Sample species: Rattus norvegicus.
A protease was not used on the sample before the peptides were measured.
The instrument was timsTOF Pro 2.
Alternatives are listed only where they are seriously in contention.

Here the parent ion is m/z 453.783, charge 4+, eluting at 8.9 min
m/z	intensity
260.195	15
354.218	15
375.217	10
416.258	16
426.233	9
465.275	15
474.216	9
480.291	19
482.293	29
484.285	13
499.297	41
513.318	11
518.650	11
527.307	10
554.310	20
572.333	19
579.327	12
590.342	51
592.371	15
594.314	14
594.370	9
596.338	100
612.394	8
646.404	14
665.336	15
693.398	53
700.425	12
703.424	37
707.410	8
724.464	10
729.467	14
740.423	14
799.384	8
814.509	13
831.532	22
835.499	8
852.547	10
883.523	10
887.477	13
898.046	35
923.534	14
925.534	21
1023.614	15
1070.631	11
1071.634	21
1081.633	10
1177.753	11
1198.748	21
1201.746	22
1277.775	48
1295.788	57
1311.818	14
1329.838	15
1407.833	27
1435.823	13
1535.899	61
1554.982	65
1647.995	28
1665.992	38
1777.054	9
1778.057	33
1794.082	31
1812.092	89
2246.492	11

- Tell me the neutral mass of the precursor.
  1811.103 Da = 4 × (m/z − 1.00728).

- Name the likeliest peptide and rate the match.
  KEPKKEIKKISKDIK (confidence 98%)

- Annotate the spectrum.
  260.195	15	y(2)
354.218	15	?
375.217	10	y(3)
416.258	16	y(7)^2
426.233	9	?
465.275	15	b(4)-18
474.216	9	?
480.291	19	?
482.293	29	b(8)-18^2
484.285	13	?
499.297	41	?
513.318	11	?
518.650	11	?
527.307	10	?
554.310	20	?
572.333	19	y(5)-18
579.327	12	?
590.342	51	y(5)
592.371	15	y(10)-18^2
594.314	14	?
594.370	9	b(5)-17
596.338	100	?
612.394	8	?
646.404	14	b(11)-18^2
665.336	15	?
693.398	53	?
700.425	12	?
703.424	37	y(6)
707.410	8	?
724.464	10	internal PKKEIK
729.467	14	y(12)^2
740.423	14	b(6)
799.384	8	?
814.509	13	y(7)-17
831.532	22	y(7)
835.499	8	b(7)-18
852.547	10	?
883.523	10	?
887.477	13	?
898.046	35	?
923.534	14	?
925.534	21	?
1023.614	15	?
1070.631	11	?
1071.634	21	?
1081.633	10	?
1177.753	11	?
1198.748	21	?
1201.746	22	y(10)
1277.775	48	?
1295.788	57	?
1311.818	14	y(11)-18
1329.838	15	y(11)
1407.833	27	?
1435.823	13	?
1535.899	61	b(13)-17
1554.982	65	y(13)
1647.995	28	b(14)-18
1665.992	38	b(14)
1777.054	9	?
1778.057	33	?
1794.082	31	?
1812.092	89	p
2246.492	11	?